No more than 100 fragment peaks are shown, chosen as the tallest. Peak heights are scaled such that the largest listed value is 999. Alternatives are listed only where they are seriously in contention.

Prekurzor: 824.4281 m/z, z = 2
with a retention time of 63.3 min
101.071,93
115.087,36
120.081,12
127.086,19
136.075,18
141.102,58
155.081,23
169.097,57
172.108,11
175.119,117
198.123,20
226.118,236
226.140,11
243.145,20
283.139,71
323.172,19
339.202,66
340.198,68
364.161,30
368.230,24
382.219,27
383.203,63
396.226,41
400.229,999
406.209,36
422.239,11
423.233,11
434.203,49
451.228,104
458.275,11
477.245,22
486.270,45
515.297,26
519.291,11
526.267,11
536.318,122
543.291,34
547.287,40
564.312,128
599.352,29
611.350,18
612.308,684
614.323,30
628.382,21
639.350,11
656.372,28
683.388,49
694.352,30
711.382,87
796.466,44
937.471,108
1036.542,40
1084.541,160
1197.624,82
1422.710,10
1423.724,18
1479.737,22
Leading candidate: PAGPQLFLPDPDPQR
Certainty: very high
Competing matches: n/a
Calculated monoisotopic mass: 1646.8417 Da
Mass error: -0.0 ppm
Matched intensity: 86%
Bond coverage: 9 of 14
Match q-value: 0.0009
Source protein: Protein PAXX (PAXX, Q9BUH6)
Residues: 155-169
Protein's organism: Homo sapiens
Measured neutral mass: 1646.842 Da
Order taken from the database: P1-A2, L8-D10, P11-D12, P13-Q14
Annotated peaks:
y3+: 400.229
y5+: 612.308
b3+: 226.118
y9+: 1084.541
b6+: 564.312
a6+: 536.318
y1+: 175.119
y8+: 937.471
b5+: 451.228
Q immonium: 101.071
b7+: 711.382
y10+: 1197.624
int(GPQ): 283.139
int(PQL): 339.202
y3-NH3+: 383.203
a2+: 141.102
b2+: 169.097
b5-NH3+: 434.203
a7+: 683.388
int(PQLF): 486.270
int(GPQL): 396.226
b10+: 1036.542
b6-NH3+: 547.287
b7-NH3+: 694.352
int(PQLFL): 599.352
y3-H2O+: 382.219
int(GP): 155.081
a3+: 198.123
int(GP-CO): 127.086
b4+: 323.172
F immonium: 120.081
a5+: 423.233

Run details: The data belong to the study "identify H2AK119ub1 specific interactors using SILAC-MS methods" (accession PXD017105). Organism: Homo sapiens. The sample: strain: HEK293T; material: nuclear extract pull-down; extract: mononucleosome pull-down, in-gel digest; bait: H2AK119ub1 mononucleosome and unmodified H2A mononucleosome mixed. The digest was prepared with trypsin. Mass spectrometer: Q Exactive. Fragmentation method: HCD.